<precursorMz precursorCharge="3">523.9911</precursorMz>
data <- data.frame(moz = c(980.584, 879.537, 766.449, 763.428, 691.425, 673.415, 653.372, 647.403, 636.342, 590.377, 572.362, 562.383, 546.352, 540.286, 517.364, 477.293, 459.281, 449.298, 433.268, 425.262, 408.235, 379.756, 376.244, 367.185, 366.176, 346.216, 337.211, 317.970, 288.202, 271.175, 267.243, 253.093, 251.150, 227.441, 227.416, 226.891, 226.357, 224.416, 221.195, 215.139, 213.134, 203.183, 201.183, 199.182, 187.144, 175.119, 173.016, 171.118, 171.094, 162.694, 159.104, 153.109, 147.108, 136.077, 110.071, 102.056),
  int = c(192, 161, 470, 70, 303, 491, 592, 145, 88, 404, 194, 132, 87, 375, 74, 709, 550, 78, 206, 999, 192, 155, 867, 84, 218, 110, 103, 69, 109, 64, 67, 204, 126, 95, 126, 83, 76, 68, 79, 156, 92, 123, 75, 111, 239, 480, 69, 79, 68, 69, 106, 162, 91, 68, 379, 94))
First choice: [iTRAQ8plex]-ATLTLLLDHLR
Assignment confidence: confident
Mods: an iTRAQ 8-plex tag on the N-terminus; Chemical formula: C64[13C]7H124N19[15N]O19; Monoisotopic mass: 1568.9557 Da; Precursor error: -2.7 ppm; Share of listed intensity explained: 76%; Bond coverage: 10 of 10; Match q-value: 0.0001; Residues the ladder does not order: none
Marked peaks: 175.119 = y1; 288.202 = y2; 425.262 = y3; 213.134 = y3++; 540.286 = y4; 653.372 = y5; 766.449 = y6; 879.537 = y7; 980.584 = y8; 376.244 = b1; 477.293 = b2; 590.377 = b3; 691.425 = b4; 271.175 = y2-NH3; 408.235 = y3-NH3; 636.342 = y5-NH3; 459.281 = b2-H2O; 572.362 = b3-H2O; 673.415 = b4-H2O; 449.298 = a2; 562.383 = a3; 187.144 = internal TL-CO; 215.139 = internal TL; 251.150 = internal HL; 253.093 = internal DH; 366.176 = internal LDH; 110.071 = imm H

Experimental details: Source species: Capra hircus. Experimental condition: strain: Anhui white goat; material: ovary; itraq mix: prepubertal and pubertal ovaries. The digesting enzyme was trypsin. For these measurements the instrument was Q Exactive HF.